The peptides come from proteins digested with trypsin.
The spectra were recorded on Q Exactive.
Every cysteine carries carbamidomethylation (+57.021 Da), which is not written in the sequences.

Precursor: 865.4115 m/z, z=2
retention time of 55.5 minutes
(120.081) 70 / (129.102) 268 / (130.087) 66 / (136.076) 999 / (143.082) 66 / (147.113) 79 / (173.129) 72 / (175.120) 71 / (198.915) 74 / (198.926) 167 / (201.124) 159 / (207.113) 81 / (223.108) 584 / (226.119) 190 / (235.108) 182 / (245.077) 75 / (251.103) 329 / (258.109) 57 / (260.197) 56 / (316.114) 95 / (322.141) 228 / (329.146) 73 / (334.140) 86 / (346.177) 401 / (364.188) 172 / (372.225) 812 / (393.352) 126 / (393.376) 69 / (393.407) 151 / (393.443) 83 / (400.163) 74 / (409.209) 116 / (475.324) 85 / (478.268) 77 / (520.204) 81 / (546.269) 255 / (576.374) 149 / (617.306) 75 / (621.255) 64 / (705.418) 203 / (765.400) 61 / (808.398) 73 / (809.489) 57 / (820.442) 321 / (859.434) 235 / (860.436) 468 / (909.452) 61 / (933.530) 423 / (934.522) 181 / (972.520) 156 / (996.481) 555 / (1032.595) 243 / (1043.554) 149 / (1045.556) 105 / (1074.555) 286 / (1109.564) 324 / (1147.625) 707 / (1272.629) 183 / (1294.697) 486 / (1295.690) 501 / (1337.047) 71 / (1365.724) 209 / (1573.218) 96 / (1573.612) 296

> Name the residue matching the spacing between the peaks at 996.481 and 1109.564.
With a residue mass of 113.084, leucine or isoleucine (L/I) matches the gap of 113.083.

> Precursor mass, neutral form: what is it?
(m/z − 1.00728) × 2 = 1728.808 Da.

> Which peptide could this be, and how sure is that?
AAADEYISTYVHFDK
How sure: 0.99
Close rivals: none found

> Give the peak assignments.
120.081 = F immonium; 129.102 = y1-H2O+; 130.087 = y1-NH3+; 136.076 = Y immonium; 143.082 = b2+; 147.113 = y1+; 258.109 = internal AAD; 316.114 = internal ADE; 329.146 = b4+; 400.163 = internal HFD; 409.209 = y3+; 546.269 = y4+; 621.255 = b6+; 808.398 = y6+; 909.452 = y7+; 996.481 = y8+; 1109.564 = y9+; 1272.629 = y10+
Apparently also in the isolation window: ISYAFDVIDETSLKK, 2+, precursor 864.96. Ions: 201.124 = b2+; 364.188 = b3+; 475.324 = y4+; 576.374 = y5+; 705.418 = y6+; 820.442 = y7+; 933.530 = y8+; 1032.595 = y9+; 1147.625 = y10+; 1294.697 = y11+; 1365.724 = y12+